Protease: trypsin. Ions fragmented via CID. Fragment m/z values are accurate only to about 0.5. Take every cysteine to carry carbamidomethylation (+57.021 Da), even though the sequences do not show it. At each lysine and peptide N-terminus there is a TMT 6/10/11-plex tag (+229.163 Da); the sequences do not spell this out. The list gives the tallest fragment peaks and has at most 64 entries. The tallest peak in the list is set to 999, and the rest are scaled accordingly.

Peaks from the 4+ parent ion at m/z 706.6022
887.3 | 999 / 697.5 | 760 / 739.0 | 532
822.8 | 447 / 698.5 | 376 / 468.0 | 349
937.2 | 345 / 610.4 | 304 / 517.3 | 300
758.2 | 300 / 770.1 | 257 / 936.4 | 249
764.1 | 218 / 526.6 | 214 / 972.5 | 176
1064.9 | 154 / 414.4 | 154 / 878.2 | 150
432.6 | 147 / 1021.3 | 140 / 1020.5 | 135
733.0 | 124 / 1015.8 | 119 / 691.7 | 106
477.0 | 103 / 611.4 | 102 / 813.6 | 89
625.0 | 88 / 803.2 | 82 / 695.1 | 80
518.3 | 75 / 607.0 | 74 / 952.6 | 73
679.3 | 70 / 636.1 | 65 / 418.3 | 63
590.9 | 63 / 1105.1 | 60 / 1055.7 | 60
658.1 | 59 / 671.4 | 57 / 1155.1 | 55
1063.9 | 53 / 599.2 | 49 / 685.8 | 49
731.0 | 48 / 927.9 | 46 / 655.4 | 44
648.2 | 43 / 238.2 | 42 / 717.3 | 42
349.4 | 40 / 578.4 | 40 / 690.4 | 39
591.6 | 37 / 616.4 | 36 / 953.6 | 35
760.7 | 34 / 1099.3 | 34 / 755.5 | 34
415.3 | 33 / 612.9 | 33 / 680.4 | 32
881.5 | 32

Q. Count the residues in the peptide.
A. The peptide has 25 residues.

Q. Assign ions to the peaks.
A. {"b2": 414.4, "b2 iso1": 415.3, "y4": 418.3, "b8^2": 477.0, "y5": 517.3, "y5 iso1": 518.3, "b9^2": 526.6, "y11^2": 578.4, "b4": 610.4, "b4 iso1": 611.4, "y6": 616.4, "y17^3": 625.0, "y12^2": 636.1, "b5": 697.5, "b5 iso1": 698.5, "y21^3": 739.0, "y14^2": 758.2, "y15-H2O^2": 813.6, "y15^2": 822.8, "b7": 881.5, "y16^2": 887.3, "y17^2": 936.4, "b8": 952.6, "b8 iso1": 953.6, "y19^2": 1015.8}

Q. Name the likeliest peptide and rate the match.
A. {"AIPVSPSAVEEDEDEDGHTVVATAR": 0.99}

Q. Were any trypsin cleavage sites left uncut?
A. No missed sites.

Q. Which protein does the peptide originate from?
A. Tight junction protein 1 (TJP1, Q07157), residues 1613 to 1637.